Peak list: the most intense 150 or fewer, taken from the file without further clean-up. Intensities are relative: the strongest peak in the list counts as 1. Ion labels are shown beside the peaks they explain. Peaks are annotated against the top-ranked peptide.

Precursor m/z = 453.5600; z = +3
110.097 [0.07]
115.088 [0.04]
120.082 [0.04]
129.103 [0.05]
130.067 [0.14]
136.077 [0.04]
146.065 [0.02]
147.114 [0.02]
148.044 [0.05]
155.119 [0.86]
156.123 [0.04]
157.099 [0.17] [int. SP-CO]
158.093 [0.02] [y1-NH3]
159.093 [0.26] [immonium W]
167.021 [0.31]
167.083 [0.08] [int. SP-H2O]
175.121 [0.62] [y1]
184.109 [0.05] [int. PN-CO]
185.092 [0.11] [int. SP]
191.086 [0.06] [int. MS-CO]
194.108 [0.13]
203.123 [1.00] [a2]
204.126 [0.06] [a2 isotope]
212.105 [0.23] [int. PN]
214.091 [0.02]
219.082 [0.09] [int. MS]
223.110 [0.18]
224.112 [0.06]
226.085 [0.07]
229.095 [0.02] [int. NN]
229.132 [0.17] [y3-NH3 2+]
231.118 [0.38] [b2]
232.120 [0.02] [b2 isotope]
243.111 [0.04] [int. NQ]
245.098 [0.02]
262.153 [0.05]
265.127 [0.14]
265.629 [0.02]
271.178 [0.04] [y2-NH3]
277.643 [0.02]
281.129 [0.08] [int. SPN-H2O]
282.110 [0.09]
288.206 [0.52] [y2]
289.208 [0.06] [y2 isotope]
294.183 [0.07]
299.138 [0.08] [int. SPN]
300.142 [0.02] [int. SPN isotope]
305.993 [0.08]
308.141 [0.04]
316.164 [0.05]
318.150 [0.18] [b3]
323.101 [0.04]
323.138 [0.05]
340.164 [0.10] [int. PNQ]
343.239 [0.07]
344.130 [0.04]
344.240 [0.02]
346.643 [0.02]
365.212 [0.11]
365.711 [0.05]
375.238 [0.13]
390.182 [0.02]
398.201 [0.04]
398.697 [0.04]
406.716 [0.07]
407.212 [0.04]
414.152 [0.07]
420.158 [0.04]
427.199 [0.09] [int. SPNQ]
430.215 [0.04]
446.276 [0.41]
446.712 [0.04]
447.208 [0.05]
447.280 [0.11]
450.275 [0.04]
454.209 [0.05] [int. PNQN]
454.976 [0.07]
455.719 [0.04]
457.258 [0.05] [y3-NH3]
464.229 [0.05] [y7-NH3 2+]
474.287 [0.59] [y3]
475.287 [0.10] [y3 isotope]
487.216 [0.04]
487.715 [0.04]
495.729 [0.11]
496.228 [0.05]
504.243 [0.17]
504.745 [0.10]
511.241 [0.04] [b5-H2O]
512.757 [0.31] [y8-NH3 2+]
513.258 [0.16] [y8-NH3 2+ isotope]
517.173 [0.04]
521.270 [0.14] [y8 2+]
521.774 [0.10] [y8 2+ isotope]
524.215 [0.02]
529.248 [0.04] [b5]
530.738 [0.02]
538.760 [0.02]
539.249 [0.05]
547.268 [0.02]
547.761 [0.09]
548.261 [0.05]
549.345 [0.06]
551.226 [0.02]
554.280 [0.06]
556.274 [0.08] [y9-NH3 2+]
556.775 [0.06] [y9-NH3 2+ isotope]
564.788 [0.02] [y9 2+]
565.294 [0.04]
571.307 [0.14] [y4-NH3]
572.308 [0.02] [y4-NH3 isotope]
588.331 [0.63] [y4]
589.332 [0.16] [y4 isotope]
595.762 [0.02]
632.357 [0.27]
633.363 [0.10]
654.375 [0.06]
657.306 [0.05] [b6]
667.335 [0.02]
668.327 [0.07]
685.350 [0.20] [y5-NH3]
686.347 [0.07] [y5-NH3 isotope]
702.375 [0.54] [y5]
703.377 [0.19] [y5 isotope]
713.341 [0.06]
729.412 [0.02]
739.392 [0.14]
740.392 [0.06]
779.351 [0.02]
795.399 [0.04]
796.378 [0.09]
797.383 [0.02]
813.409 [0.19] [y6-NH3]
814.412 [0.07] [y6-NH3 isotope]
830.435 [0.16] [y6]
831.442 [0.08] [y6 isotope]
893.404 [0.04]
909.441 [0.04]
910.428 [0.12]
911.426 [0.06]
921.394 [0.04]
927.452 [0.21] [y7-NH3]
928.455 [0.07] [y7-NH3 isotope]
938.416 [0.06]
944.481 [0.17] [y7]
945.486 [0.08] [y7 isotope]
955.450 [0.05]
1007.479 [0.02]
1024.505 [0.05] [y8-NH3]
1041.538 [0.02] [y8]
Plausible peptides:
* VMSPNQNNWLR	good
Formula: C58H91N19O17S | Share of listed intensity explained: 58% | From protein: Ephrin type-A receptor 8 (EPHA8, P29322) | Residues: 75-85 | Taxon: Homo sapiens | Neutral mass: 1357.658 Da | Stretches of unproven order: V1-M2

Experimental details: The sample was prepared from Homo sapiens. Spectra were acquired by HCD fragmentation.